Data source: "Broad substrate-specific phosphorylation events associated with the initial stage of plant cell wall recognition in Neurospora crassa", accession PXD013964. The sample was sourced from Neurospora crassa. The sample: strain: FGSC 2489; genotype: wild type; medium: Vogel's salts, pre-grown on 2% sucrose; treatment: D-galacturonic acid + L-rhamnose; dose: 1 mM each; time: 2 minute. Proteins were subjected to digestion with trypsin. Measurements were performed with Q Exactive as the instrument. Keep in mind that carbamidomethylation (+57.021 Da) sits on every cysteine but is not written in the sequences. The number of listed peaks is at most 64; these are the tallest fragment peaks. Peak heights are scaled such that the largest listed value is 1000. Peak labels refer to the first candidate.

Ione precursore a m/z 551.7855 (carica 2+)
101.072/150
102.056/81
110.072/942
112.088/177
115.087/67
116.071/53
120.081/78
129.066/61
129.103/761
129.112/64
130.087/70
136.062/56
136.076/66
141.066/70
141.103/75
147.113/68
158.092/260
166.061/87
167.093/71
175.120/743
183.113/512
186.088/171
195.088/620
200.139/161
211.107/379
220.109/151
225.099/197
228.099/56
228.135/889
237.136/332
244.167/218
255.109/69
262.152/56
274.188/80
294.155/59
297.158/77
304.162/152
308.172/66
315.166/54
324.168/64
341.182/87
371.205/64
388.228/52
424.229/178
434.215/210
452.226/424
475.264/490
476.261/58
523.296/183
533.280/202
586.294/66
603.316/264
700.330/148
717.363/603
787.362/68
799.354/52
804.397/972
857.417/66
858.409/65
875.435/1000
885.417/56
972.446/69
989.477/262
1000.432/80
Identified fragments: 175.12 [y1 +R] | 274.19 [y2 +V] | 388.23 [y3 +N] | 475.26 [y4 +S] | 603.32 [y5 +Q] | 717.36 [y6 +N] | 804.40 [y7 +S] | 875.44 [y8 +A] | 989.48 [y9 +N] | 228.14 [b2 +LN] | 158.09 [y1-NH3] | 371.21 [y3-NH3] | 586.29 [y5-NH3] | 787.36 [y7-NH3] | 857.42 [y8-H2O] | 858.41 [y8-NH3] | 972.45 [y9-NH3] | 211.11 [b2-NH3] | 200.14 [a2] | 186.09 [internal NA] | 101.07 [imm(Q)] | 112.09 [imm(R-NH3)] | 129.11 [imm(R)]
Best candidate: LNASNQSNVR - secure
Molecular formula: C43H75N17O17; Monoisotopic mass: 1101.5527 Da; Intensity explained: 51%; Bonds covered: 9 of 9; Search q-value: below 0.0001; Protein match: Intracellular protein transporter UsoA (NCU01644, Q1K4Z6); Protein positions: 232-241; Taxon: Neurospora crassa; Neutral mass: 1101.556 Da; Order not shown by the fragments: none